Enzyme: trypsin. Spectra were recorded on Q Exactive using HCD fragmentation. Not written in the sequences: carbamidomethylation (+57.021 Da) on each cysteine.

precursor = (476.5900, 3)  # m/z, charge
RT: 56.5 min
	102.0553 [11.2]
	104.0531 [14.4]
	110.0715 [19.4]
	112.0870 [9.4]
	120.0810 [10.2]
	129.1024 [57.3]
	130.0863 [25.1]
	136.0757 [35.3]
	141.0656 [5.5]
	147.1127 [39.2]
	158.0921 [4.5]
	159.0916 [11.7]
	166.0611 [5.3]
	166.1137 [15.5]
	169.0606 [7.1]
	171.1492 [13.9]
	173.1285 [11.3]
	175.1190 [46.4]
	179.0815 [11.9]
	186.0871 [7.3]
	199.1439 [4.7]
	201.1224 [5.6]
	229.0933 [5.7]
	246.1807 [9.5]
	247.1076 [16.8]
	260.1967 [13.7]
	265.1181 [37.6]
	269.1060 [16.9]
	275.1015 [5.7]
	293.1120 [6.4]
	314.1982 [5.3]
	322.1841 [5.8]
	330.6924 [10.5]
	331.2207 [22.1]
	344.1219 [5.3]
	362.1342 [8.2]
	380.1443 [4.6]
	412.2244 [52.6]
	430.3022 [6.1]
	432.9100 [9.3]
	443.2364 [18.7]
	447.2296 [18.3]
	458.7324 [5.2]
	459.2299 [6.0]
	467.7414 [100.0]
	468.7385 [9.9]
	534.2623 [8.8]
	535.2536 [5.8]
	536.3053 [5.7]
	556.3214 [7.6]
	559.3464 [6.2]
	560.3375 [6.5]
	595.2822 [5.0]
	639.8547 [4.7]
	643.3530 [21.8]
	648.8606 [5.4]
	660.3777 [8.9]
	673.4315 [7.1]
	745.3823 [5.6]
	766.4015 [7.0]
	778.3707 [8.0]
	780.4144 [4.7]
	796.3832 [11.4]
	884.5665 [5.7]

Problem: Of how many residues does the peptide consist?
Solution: The peptide is 12 residues long.

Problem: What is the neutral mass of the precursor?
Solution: 1426.748 Da, from (m/z − 1.00728) × 3.

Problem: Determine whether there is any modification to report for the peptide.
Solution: Negative.

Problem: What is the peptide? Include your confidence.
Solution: MHTKEELEALVK
Match probability: 99%
Other possibilities: -

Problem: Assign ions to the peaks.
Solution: 129.1024: y(1)-H2O; 147.1127: y(1); 130.0863: y(1)-NH3; 110.0715: imm H; 269.1060: b(2); 104.0531: imm M; 102.0553: imm E; 246.1807: y(2); 432.9100: y(11)+++; 559.3464: y(5); 430.3022: y(4); 535.2536: b(9)++; 648.8606: y(11)++; 639.8547: y(11)-H2O++